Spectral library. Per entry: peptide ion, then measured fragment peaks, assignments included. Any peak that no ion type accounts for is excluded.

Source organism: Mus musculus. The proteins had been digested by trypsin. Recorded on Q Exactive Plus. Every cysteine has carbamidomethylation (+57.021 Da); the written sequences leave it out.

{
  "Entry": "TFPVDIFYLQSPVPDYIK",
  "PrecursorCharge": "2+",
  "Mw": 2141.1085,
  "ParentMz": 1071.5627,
  "moz": [147.113, 169.133, 197.128, 201.123, 213.087, 221.128, 229.117, 249.123, 260.196, 311.138, 312.155, 329.181, 344.196, 346.176, 376.148, 376.189, 409.207, 423.259, 424.221, 425.239, 459.223, 489.234, 539.252, 542.258, 560.271, 572.309, 617.324, 635.338, 655.342, 673.357, 734.408, 735.369, 802.411, 831.459, 918.491, 965.476, 1028.532, 1029.528, 1046.551, 1159.635, 1305.665, 1322.698, 1469.766, 1582.836, 1697.884, 1796.937],
  "rel_int": [7, 27, 17, 4, 6, 26, 3, 14, 4, 3, 99, 4, 4, 5, 20, 5, 3, 13, 4, 30, 11, 10, 4, 8, 3, 17, 4, 100, 10, 5, 3, 12, 5, 39, 36, 3, 5, 20, 16, 27, 3, 35, 40, 8, 14, 3],
  "label": ["y1", "internal PV-CO", "internal PV", "internal DI-CO", "internal PD", "a2", "internal DI", "b2", "y2", "internal FY", "internal PVD", "internal LQS", "internal FPV", "b3", "internal PDY", "internal DIF", "internal PVPD", "y3", "internal IFY", "internal PVDI", "internal FPVD", "internal PDYI", "internal DIFY", "b5-H2O", "b5", "internal PVDIF", "y5-H2O", "y5", "b6-H2O", "b6", "y6", "internal PVDIFY", "b7-H2O", "y7", "y8", "b8-H2O", "y9-H2O", "y9-NH3", "y9", "y10", "y11-NH3", "y11", "y12", "y13", "y14", "y15"]
}
Probability: 0.99

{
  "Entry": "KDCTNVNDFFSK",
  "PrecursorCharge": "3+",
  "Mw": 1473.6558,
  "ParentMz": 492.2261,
  "moz": [120.081, 129.102, 130.086, 147.113, 216.098, 216.133, 226.118, 230.077, 234.145, 235.108, 244.129, 263.103, 267.149, 276.065, 295.142, 377.146, 381.213, 404.160, 487.196, 505.207, 528.282, 601.239, 602.222, 619.249, 643.307, 701.290, 718.315, 740.325, 757.350, 856.415],
  "rel_int": [100, 51, 21, 36, 6, 16, 10, 15, 65, 17, 11, 10, 6, 8, 7, 33, 50, 16, 23, 18, 30, 5, 54, 42, 46, 6, 14, 27, 58, 7],
  "label": ["immonium F", "y1-H2O", "y1-NH3", "y1", "internal TN", "a2", "b2-H2O", "internal ND", "y2", "internal FS", "b2", "internal DF", "internal FF-CO", "internal DC", "internal FF", "internal NDF", "y3", "b3", "b4-H2O", "b4", "y4", "b5-H2O", "b5-NH3", "b5", "y5", "b6-NH3", "b6", "y6-NH3", "y6", "y7"]
}
Probability: 0.99

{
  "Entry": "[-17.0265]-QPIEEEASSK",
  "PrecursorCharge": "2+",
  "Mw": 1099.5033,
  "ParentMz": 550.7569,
  "moz": [84.045, 84.081, 86.097, 101.071, 102.055, 129.102, 147.112, 181.096, 209.090, 234.144, 321.178, 392.212, 521.257, 632.289, 650.299, 761.341, 779.336],
  "rel_int": [11, 22, 100, 4, 7, 21, 9, 11, 12, 7, 8, 10, 9, 3, 11, 3, 17],
  "label": ["a1", "immonium K-NH3", "immonium L/I", "immonium Q", "immonium E", "y1-H2O", "y1", "a2", "b2", "y2", "y3", "y4", "y5", "y6-H2O", "y6", "y7-H2O", "y7"]
}
Probability: 0.99